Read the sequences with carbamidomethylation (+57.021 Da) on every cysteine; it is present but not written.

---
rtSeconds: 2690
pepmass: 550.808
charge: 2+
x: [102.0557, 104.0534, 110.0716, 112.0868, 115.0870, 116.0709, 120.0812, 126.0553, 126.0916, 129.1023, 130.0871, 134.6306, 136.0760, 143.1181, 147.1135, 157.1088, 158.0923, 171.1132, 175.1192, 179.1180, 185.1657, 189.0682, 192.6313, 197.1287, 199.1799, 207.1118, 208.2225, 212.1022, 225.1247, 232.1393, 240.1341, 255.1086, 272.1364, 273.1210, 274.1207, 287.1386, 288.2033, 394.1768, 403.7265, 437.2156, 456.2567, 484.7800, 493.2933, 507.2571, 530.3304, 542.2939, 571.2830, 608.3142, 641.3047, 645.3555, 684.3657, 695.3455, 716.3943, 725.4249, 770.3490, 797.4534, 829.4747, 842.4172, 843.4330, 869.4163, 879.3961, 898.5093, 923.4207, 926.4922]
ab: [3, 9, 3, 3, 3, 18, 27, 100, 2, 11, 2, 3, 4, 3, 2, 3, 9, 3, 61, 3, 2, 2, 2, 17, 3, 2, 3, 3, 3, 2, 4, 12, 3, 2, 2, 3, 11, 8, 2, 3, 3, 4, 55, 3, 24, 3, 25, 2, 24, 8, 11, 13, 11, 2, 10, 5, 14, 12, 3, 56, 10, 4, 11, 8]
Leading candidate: TLNQNLELR (likely, 80%)
Precursor neutral mass: 1099.601 Da
Fragment matches:
y1	175.1192
y2	288.2033
y4	530.3304
b5	571.2830
b6	684.3657
b8	926.4922
y1-18	157.1088
y1-17	158.0923
b2-18	197.1287
prec-17(2+)	542.2939
imm. E	102.0557
imm. R-17	112.0868

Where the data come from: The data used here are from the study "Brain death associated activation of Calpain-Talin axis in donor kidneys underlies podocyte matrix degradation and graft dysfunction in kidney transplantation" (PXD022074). The sample was taken from Homo sapiens. Sample details: run type: fraction series; material: kidney cortex biopsy, pooled; fraction: gel slice 13. The protease here was trypsin. MS used: Q Exactive HF.